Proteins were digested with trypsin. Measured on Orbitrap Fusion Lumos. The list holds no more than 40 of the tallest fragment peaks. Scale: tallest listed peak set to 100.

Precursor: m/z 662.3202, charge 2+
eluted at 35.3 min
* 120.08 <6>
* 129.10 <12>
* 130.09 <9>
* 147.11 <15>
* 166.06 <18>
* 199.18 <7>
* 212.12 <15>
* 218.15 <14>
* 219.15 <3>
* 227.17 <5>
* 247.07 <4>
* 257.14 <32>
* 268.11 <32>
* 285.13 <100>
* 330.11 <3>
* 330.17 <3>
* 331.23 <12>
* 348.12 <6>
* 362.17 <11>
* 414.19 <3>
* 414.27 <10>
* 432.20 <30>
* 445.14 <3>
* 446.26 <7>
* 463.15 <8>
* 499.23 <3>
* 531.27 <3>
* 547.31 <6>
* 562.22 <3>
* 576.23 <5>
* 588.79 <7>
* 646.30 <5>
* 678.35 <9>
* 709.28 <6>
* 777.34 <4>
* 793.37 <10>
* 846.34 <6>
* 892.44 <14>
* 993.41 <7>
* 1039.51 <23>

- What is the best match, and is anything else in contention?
    FHFVDMTDLAK 0.99

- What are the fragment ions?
  147.11 → y1
218.15 → y2
331.23 → y3
446.26 → y4
547.31 → y5
678.35 → y6
793.37 → y7
892.44 → y8
1039.51 → y9
588.79 → y10²⁺
285.13 → b2
432.20 → b3
531.27 → b4
646.30 → b5
777.34 → b6
993.41 → b8
129.10 → y1-H2O
130.09 → y1-NH3
414.19 → b3-H2O
257.14 → a2
247.07 → DM internal
330.11 → DMT-H2O internal
330.17 → TDL internal
348.12 → DMT internal
362.17 → FVD internal
463.15 → DMTD internal
499.23 → HFVD internal
120.08 → immonium F

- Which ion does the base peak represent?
  m/z 285.13 is labelled b2, which refers to the first 2 residues (FH), charge 1+.

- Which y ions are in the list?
  y1, y2, y3, y4, y5, y6, y7, y8, y9 and y10.